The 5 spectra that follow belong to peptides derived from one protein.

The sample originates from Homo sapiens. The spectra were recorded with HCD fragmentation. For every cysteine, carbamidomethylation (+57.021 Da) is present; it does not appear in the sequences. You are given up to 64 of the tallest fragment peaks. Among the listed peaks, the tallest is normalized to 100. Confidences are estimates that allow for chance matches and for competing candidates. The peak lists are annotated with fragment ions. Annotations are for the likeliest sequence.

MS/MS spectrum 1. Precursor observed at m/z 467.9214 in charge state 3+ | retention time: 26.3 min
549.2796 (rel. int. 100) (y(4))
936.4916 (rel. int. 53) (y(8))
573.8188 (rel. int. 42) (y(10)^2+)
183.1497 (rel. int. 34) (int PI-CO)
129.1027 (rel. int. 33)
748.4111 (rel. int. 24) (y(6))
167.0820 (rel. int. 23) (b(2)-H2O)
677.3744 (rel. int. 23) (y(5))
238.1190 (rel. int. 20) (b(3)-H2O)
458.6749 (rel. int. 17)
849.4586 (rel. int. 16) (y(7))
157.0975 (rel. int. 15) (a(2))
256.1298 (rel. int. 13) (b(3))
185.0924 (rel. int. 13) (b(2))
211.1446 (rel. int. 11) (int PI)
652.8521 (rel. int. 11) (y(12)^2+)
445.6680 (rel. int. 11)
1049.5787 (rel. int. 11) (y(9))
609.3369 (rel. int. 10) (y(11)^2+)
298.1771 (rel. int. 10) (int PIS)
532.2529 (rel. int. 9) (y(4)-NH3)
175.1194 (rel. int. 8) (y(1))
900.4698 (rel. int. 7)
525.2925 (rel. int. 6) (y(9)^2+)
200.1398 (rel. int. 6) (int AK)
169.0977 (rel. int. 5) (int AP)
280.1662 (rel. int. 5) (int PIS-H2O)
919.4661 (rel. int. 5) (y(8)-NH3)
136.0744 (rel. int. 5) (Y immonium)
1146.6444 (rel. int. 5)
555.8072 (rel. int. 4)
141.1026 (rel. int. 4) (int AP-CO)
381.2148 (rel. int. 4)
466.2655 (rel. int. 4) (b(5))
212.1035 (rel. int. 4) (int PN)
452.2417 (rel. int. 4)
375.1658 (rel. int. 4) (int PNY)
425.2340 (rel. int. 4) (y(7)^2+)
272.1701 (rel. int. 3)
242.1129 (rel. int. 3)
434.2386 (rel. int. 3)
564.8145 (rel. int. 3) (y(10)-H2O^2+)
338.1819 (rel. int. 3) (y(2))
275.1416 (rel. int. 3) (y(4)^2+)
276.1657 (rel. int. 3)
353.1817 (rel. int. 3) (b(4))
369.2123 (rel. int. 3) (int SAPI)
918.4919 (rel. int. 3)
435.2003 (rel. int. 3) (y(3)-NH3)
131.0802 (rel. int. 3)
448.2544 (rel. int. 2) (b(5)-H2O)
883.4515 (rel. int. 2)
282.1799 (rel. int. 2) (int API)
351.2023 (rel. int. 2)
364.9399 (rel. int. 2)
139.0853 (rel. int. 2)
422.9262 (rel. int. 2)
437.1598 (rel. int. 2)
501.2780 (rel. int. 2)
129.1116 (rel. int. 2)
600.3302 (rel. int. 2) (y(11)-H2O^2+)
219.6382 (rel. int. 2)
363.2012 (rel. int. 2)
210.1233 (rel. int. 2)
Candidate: PSAPISTAKPNYR
Match confidence: very strong, 99%

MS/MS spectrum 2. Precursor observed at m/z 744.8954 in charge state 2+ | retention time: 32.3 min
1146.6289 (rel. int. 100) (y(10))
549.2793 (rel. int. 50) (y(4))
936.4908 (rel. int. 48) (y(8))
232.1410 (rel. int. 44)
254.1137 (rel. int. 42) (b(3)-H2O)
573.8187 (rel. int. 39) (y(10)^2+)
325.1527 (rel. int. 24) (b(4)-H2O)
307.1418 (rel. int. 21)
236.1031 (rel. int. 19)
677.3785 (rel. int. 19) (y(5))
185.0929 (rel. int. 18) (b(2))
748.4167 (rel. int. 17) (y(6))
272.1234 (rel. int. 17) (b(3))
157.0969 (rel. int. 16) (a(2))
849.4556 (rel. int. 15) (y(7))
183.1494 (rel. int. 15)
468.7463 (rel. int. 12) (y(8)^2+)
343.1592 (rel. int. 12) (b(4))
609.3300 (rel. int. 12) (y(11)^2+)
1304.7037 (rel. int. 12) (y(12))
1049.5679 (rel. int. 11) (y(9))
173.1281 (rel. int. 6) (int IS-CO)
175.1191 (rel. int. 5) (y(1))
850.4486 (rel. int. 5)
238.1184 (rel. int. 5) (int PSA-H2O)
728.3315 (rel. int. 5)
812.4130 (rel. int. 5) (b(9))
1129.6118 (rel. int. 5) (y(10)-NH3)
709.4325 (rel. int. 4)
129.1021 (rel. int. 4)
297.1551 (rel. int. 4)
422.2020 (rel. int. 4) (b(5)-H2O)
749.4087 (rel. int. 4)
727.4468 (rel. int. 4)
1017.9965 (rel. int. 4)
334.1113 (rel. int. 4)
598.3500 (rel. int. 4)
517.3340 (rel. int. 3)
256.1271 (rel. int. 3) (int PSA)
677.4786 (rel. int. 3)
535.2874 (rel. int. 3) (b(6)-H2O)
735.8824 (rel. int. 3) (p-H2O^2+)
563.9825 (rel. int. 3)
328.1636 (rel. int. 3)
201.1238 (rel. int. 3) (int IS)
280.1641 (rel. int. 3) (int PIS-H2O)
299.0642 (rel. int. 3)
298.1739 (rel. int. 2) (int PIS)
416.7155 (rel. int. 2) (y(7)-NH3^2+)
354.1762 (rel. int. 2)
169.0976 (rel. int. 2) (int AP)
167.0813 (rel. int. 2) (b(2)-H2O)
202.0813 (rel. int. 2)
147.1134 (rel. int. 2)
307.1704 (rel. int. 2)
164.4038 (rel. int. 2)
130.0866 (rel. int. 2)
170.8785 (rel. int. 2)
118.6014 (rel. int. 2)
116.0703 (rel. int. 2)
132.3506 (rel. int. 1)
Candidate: SPSAPISTAKPNYR
Match confidence: very strong, 99%

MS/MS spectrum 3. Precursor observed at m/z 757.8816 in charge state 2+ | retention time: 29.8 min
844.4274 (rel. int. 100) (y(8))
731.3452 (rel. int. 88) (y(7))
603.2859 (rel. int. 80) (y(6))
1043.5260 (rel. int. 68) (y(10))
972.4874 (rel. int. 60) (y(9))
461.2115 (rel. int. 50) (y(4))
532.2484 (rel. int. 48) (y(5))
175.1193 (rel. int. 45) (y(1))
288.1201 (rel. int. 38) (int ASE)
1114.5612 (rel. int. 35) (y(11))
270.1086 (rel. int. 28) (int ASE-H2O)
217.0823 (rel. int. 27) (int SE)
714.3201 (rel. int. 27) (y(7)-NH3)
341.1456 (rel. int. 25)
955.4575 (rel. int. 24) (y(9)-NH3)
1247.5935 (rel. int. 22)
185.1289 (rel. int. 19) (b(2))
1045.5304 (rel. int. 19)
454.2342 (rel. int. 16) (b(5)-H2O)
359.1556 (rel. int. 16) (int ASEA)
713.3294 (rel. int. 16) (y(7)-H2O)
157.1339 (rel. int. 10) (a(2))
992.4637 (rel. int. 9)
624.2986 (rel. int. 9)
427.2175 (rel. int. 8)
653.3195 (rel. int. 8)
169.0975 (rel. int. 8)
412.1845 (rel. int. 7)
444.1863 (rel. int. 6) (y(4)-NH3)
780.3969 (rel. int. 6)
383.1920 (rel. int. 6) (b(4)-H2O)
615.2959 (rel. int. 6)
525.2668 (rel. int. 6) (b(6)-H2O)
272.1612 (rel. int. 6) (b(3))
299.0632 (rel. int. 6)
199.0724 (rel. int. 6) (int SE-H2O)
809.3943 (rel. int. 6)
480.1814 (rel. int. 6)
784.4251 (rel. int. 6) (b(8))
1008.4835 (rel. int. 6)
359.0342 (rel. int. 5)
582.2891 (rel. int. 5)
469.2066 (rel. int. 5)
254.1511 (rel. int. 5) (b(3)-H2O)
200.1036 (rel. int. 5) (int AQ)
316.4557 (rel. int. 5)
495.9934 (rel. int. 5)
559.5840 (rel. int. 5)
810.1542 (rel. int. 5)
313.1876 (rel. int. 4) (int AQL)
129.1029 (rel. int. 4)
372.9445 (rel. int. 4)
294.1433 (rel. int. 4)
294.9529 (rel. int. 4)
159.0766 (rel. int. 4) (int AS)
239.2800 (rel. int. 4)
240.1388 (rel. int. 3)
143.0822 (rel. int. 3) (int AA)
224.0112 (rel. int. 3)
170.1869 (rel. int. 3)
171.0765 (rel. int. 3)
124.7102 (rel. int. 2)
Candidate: LASEAAQLQAAGNDR
Match confidence: very strong, 99%

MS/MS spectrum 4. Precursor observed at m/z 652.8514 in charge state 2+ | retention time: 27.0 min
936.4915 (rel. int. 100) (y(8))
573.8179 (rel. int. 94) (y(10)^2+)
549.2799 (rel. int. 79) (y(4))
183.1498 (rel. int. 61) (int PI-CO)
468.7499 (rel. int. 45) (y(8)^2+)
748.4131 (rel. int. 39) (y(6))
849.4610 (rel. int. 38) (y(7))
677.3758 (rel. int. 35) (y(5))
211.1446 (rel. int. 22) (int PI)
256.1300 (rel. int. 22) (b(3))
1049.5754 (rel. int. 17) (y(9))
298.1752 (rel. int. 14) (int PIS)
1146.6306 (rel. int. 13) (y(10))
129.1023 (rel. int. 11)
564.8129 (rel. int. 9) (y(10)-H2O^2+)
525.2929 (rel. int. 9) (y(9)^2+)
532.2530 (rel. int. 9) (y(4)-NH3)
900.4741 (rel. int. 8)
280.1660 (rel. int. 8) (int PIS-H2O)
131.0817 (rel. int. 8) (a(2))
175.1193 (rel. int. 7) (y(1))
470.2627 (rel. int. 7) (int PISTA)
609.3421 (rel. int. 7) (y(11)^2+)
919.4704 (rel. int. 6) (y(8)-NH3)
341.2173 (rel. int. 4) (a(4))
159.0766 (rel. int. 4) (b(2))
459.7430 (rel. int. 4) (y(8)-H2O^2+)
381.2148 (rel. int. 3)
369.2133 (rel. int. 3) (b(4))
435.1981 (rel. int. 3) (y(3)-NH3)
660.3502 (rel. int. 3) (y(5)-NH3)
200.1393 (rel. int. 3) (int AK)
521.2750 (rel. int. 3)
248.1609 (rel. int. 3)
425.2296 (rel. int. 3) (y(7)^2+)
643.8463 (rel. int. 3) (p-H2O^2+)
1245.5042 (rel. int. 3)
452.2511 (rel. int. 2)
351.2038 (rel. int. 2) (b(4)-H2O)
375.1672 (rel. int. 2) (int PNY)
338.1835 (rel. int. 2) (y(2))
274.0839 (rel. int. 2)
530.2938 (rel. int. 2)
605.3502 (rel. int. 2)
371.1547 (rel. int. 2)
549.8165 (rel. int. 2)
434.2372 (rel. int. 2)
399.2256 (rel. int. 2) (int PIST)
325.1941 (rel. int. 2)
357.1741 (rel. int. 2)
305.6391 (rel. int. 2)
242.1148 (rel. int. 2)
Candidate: SAPISTAKPNYR
Match confidence: very strong, 99%

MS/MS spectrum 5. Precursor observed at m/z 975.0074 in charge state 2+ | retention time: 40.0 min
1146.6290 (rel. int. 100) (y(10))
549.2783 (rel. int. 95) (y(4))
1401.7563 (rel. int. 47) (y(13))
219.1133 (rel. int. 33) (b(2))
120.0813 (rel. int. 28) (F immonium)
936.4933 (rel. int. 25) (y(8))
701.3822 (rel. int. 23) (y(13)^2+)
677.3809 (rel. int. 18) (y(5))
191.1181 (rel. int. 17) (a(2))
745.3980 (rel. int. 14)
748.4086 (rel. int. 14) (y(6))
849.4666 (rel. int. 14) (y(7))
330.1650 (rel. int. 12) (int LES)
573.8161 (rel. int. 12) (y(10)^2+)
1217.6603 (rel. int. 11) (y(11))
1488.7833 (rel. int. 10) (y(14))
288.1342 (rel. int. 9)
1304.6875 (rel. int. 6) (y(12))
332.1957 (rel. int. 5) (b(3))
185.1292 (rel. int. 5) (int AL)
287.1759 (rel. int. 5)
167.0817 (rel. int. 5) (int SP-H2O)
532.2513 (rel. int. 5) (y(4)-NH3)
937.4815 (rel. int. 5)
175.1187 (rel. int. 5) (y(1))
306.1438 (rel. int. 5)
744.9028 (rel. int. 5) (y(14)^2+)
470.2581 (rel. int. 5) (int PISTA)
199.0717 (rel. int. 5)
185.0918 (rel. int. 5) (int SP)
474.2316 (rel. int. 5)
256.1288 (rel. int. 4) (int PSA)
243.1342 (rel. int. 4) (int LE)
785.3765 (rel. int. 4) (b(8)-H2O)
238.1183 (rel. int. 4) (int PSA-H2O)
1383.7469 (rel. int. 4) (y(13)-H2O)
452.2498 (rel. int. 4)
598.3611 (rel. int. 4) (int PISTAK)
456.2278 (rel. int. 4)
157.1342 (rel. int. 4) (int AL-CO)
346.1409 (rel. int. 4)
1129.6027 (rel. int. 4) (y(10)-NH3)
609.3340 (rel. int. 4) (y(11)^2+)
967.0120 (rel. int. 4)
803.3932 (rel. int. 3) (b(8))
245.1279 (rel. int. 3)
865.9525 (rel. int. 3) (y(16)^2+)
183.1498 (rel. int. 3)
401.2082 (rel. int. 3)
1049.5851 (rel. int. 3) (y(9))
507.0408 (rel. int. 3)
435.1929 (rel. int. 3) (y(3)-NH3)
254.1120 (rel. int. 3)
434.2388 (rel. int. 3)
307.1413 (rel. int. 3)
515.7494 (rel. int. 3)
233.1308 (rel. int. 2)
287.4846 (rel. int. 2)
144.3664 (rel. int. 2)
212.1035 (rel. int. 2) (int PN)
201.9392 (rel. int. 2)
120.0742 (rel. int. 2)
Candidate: FALESPSAPISTAKPNYR
Match confidence: very strong, 99%

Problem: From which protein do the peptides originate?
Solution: Pro-interleukin-16 (IL16, Q14005).

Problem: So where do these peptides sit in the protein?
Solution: LASEAAQLQAAGNDR (79-93), FALESPSAPISTAKPNYR (334-351), SPSAPISTAKPNYR (338-351), PSAPISTAKPNYR (339-351), SAPISTAKPNYR (340-351).

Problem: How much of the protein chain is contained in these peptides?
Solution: Residues covered: 33; residues in the protein: 1332; coverage: 2%.